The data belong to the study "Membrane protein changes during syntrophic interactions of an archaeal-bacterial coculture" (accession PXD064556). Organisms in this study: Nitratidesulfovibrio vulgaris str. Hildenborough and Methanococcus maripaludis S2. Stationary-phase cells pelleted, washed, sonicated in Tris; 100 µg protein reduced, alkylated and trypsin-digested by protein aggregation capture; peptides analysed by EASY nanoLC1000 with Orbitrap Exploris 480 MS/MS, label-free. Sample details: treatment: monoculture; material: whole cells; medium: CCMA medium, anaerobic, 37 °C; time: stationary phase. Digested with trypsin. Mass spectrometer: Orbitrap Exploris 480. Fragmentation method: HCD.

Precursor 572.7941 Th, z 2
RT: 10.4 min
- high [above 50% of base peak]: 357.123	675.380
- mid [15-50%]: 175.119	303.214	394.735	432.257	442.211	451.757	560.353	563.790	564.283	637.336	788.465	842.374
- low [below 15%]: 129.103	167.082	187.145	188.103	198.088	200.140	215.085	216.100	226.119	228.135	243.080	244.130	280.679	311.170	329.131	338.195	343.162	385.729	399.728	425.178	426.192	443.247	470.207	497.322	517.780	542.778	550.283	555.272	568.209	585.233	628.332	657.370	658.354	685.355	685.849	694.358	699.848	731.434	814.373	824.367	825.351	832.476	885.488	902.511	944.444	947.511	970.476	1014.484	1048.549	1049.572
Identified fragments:
175.119 → y1 +R
303.214 → y2 +K
432.257 → y3 +E
560.353 → y4 +K
280.679 → y4++
675.380 → y5 +D
338.195 → y5++
788.465 → y6 +I
394.735 → y6++
902.511 → y7 +N
451.757 → y7++
243.080 → b2 +(-17.03)-QM
357.123 → b3 +N
470.207 → b4 +I
585.233 → b5 +D
842.374 → b7 +KE
970.476 → b8 +K
657.370 → y5-H2O
658.354 → y5-NH3
385.729 → y6-H2O++
885.488 → y7-NH3
443.247 → y7-NH3++
568.209 → b5-NH3
824.367 → b7-H2O
825.351 → b7-NH3
215.085 → a2
329.131 → a3
442.211 → a4
814.373 → a7
563.790 → parent-H2O++
564.283 → parent-NH3++
200.140 → int NI-CO
228.135 → int NI
244.130 → int DK
343.162 → int NID
Peptide: (-17.03)-QMNIDKEKR (0.99)
Mods: cyclisation to pyroglutamate on the N-terminus
Calculated mass: 1143.5706 Da
Share of listed intensity explained: 81%
Bond coverage: 7 of 8
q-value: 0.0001
From protein: CBS domain-containing protein (MMP1016, Q6LYH5)
Neutral mass: 1143.574 Da
Probable second peptide in the scan: NTINPQTDTPHPPKR/3 at m/z 572.63, with b2 216.100, y4 497.322, y6 731.434, y7 832.476, y8 947.511, y9 1048.549